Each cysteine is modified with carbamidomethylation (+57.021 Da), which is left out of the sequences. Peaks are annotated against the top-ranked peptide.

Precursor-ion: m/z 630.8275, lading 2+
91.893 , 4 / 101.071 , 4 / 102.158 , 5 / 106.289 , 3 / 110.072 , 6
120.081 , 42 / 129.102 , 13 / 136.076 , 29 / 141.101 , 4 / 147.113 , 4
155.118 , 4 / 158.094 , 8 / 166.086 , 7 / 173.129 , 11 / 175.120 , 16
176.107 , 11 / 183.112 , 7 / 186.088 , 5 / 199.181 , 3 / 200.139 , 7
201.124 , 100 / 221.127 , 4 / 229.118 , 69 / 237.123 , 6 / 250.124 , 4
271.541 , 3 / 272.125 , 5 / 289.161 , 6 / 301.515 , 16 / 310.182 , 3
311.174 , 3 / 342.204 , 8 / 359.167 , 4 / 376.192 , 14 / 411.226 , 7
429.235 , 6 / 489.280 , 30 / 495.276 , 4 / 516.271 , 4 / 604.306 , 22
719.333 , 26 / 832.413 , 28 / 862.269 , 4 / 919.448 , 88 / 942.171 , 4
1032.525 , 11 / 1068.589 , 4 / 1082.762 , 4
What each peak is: {"175.120": "y1+", "289.161": "y3+", "376.192": "y4+", "489.280": "y5+", "604.306": "y6+", "719.333": "y7+", "832.413": "y8+", "919.448": "y9+", "1032.525": "y10+", "229.118": "b2+", "342.204": "b3+", "429.235": "b4+", "158.094": "y1-NH3+", "359.167": "y4-NH3+", "411.226": "b4-H2O+", "201.124": "a2+"}
Likeliest peptide: DLISLDDISGGR (99%)
Formula: C52H89N15O21; Calculated monoisotopic mass: 1259.6357 Da; Cleavages seen: 9 of 11; Order taken from the database: D1-L2

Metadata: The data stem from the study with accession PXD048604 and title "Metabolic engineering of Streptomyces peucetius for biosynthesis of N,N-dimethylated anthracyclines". The sample was sourced from Streptomyces peucetius subsp. caesius. Proteolysis: trypsin. The fragmentation method was HCD, and the measurements were made on Q Exactive HF.